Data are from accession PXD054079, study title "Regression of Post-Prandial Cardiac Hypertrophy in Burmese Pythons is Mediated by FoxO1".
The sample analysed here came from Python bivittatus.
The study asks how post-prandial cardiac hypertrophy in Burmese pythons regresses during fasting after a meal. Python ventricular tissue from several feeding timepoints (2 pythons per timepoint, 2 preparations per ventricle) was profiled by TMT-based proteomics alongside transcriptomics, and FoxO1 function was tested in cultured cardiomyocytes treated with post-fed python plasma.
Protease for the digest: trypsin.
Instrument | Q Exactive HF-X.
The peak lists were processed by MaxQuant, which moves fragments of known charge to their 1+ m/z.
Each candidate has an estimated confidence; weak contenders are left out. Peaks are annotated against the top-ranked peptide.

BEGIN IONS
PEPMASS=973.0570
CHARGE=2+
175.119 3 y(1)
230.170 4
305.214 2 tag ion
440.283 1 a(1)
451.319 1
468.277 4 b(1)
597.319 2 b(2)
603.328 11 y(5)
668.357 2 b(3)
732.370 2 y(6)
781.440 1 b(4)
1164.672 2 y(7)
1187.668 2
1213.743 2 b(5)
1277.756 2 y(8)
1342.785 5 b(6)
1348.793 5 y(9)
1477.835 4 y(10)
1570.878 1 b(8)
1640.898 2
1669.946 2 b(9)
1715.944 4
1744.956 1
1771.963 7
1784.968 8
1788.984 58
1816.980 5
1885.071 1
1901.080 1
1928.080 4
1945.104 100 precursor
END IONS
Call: (+304.21)-YEALK(+304.21)EPMVTR
Probability correct: 99%
Also possible: none found
Modifications: a TMTpro tag on the N-terminus and a TMTpro tag on K5
Precursor error: -0.3 ppm
Cleavages seen: 9 of 10
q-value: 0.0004
Protein match: Spectrin alpha chain, non-erythrocytic 1 (SPTAN1, A0A9F2WB58)
Location: 778-788
Organism: Python bivittatus
Measured neutral mass: 1944.099 Da
Residues whose order the peaks leave open: P7-M8